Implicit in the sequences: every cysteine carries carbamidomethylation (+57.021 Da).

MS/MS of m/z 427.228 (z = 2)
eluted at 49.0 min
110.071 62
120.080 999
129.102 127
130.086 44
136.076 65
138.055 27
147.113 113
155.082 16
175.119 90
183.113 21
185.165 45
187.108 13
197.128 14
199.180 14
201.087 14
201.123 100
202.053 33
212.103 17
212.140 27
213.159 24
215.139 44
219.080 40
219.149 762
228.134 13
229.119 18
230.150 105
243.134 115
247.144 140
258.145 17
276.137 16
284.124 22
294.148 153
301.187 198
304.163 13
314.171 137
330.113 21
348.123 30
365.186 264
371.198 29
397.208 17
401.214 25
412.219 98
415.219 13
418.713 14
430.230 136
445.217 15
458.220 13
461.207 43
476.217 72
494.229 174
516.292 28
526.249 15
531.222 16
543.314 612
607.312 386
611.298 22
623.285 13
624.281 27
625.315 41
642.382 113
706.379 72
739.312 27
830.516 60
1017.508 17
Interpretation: FVIEAM[Oxidation]K (near certain)
Modified residues: oxidation on M6; Formula: C39H64N8O11S; Theoretical neutral mass: 852.4415 Da; Intensity explained: 83%; Bonds covered: 6 of 6; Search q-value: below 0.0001; Protein: Peptidase M20 dimerisation domain-containing protein (g.20345, A0A1B6FBB2); Residues: 102-108; Stretches of unproven order: none
Peak labels: y1 = 147.113; y2 = 294.148; y3 = 365.186; y4 = 494.229; y5 = 607.312; y5 2+ = 304.163; y6 = 706.379; b2 = 247.144; y1-H2O = 129.102; y1-NH3 = 130.086; y2-CH4SO = 230.150; y2-H2O = 276.137; y3-CH4SO = 301.187; y4-CH4SO = 430.230; y4-H2O = 476.217; y5-CH4SO = 543.314; y6-CH4SO = 642.382; a2 = 219.149; precursor-NH3 2+ = 418.713; internal-VI-CO = 185.165; internal-EA = 201.087; internal-VI = 213.159; internal-IE-CO = 215.139; internal-AM[Oxidation] = 219.080; internal-IE = 243.134; internal-IEA = 314.171; internal-EAM[Oxidation]-H2O = 330.113; internal-EAM[Oxidation] = 348.123; internal-IEAM[Oxidation] = 461.207; Imm-F = 120.080

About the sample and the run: Recorded for this sample: organism: Cuerna striata; material: spermatostyles (pooled from several males); extract: SDS-PAGE gel slice, in-gel tryptic digest; fraction: gel slice 2. Enzyme used for proteolysis: trypsin. Data were collected on Orbitrap Fusion Lumos.